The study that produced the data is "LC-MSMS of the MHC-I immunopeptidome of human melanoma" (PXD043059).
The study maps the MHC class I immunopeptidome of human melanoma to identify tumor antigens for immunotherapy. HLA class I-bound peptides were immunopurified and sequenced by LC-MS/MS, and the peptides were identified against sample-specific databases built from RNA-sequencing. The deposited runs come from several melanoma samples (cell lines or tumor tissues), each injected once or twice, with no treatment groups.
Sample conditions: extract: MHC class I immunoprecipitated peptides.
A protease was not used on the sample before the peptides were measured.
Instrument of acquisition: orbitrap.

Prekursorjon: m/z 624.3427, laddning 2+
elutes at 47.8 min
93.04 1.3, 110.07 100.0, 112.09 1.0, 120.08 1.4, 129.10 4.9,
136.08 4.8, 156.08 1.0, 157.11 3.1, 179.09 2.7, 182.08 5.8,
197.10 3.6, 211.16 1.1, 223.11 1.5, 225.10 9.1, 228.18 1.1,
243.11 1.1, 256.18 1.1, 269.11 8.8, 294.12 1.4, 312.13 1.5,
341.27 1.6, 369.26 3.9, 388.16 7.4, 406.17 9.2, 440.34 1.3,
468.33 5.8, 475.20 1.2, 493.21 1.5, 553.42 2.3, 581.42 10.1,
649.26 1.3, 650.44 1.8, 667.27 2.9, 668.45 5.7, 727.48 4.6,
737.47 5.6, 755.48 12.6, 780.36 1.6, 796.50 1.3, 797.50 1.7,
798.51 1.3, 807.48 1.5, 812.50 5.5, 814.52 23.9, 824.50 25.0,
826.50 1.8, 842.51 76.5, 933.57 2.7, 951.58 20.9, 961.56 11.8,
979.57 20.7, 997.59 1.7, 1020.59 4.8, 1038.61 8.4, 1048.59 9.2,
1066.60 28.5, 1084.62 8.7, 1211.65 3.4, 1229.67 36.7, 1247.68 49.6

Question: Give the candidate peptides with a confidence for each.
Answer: RVIVLSSSHSY
Certainty: 99%
Other possibilities: none in contention

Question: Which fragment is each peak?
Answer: imm. H = 110.07, b8 = 842.51, p = 1247.68, b10 = 1066.60, b8-H2O = 824.50, a8 = 814.52, a9 = 951.58, b9 = 979.57, b7 = 755.48, b9-H2O = 961.56, b5 = 581.42, y3 = 406.17, b10-H2O = 1048.59, int SH = 225.10, y2 = 269.11, a10 = 1038.61, y3-H2O = 388.16, y1 = 182.08, b4 = 468.33, b6 = 668.45, b7-H2O = 737.47, imm. Y = 136.08, a7 = 727.48, b3 = 369.26, int SH-CO = 197.10, y6 = 667.27, a5 = 553.42, b6-H2O = 650.44, y7 = 780.36, a3 = 341.27, int SSH = 312.13, y4 = 493.21, int SSH-H2O = 294.12, a4 = 440.34, y6-H2O = 649.26, y4-H2O = 475.20, b2 = 256.18, a2 = 228.18, imm. R-NH3 = 112.09

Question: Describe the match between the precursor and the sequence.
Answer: Calc. m/z 624.3408, error +3.1 ppm.